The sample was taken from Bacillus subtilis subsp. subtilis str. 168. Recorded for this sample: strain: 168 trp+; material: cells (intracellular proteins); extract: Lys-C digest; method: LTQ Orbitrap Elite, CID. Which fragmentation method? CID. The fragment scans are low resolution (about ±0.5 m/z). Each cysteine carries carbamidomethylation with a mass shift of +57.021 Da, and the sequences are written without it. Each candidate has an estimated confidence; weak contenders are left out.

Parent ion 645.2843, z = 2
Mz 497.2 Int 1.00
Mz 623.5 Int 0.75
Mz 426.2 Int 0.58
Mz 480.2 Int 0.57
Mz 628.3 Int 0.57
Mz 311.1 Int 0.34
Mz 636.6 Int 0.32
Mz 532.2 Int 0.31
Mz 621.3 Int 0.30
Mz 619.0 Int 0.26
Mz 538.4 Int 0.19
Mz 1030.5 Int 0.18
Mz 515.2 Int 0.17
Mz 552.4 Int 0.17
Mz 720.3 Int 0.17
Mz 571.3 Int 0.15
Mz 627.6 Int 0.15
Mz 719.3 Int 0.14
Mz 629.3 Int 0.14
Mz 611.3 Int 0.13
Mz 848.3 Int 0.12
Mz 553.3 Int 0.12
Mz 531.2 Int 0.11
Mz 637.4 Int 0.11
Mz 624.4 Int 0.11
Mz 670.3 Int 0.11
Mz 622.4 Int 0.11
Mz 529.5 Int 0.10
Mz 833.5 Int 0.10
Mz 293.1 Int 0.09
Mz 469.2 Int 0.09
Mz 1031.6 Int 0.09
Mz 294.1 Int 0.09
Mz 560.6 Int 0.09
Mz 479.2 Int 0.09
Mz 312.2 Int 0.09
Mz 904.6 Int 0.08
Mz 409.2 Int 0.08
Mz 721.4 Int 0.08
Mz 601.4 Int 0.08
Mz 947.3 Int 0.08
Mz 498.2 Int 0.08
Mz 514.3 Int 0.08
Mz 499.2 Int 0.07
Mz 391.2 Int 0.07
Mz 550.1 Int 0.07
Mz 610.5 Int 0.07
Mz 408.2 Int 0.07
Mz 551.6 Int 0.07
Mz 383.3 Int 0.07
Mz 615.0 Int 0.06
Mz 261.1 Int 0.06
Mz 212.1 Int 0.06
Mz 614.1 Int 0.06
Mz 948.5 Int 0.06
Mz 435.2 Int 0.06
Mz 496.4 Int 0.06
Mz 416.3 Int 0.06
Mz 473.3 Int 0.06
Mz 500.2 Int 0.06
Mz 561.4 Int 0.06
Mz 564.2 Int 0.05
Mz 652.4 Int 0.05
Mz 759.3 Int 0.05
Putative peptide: TLQVEGMSCQH, probability 99%
Mods: only the fixed ones
Molecular formula: C51H84N16O19S2
Monoisotopic mass: 1288.5540 Da
Mass error: +0.0 ppm
Backbone bonds with an ion: 6 of 10
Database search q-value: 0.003
Source protein: Copper chaperone CopZ (copZ, O32221)
Location: 5-15
Organism: Bacillus subtilis
Precursor neutral mass: 1288.554 Da
Assigned peaks: 426.2 y3-H2O | 531.2 y4 | 538.4 y9(2+) | 571.3 b5 | 611.3 b6-NH3 | 628.3 b6 | 629.3 b6 13C | 636.6 precursor-H2O(2+) | 719.3 y6 | 759.3 b7 | 848.3 y7 | 947.3 y8